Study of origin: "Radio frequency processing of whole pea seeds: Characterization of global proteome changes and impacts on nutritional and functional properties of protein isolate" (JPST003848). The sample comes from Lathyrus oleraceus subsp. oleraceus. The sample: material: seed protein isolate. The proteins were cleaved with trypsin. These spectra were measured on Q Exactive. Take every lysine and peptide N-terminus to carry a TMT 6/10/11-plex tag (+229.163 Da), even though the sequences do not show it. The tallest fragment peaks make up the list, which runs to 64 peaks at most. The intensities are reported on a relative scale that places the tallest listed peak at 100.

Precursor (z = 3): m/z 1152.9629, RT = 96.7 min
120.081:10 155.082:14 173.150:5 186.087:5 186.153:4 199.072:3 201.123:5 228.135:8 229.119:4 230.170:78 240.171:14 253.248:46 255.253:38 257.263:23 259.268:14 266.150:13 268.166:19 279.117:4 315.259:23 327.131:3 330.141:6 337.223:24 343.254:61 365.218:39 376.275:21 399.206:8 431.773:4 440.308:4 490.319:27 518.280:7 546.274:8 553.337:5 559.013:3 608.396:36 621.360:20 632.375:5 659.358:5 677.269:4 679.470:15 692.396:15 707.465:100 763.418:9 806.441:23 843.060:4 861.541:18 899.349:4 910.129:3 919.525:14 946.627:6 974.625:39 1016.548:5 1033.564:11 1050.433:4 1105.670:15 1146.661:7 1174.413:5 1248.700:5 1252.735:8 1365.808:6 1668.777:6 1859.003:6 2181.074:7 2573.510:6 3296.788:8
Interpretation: IPPAVPGIMFLSGGQSEVEATLNLNAMNK
Estimated confidence: 0.99
Modifications: only the fixed ones
Formula: C148[13C]8H256N36[15N]2O45S2
Mass error: +3.1 ppm
Intensity explained: 72%
Cleavages seen: 17 of 28
Order not shown by the fragments: P3-A4, P6-G7, S12-T21
Fragment annotation: 707.465 (b5), 230.170 (tag ion), 343.254 (b1), 974.625 (b8), 365.218 (PPAV internal), 608.396 (b4), 490.319 (y2), 315.259 (a1), 806.441 (y5), 376.275 (y1), 621.360 (y3), 268.166 (PAV internal), 861.541 (b7), 692.396 (y4), 1105.670 (b9), 679.470 (a5), 919.525 (y6), 155.082 (PG internal), 266.150 (PPA internal), 1033.564 (y7), 120.081 (F immonium), 399.206 (PGIM internal), 546.274 (PGIMF internal), 1252.735 (b10), 228.135 (LN internal), 1146.661 (y8), 330.141 (SGGQ internal), 1365.808 (b11), 946.627 (a8), 659.358 (PGIMFL internal), 1016.548 (y7-NH3), 201.123 (LS internal), 186.087 (GQ internal), 440.308 (b2), 279.117 (MF internal), 229.119 (EV internal)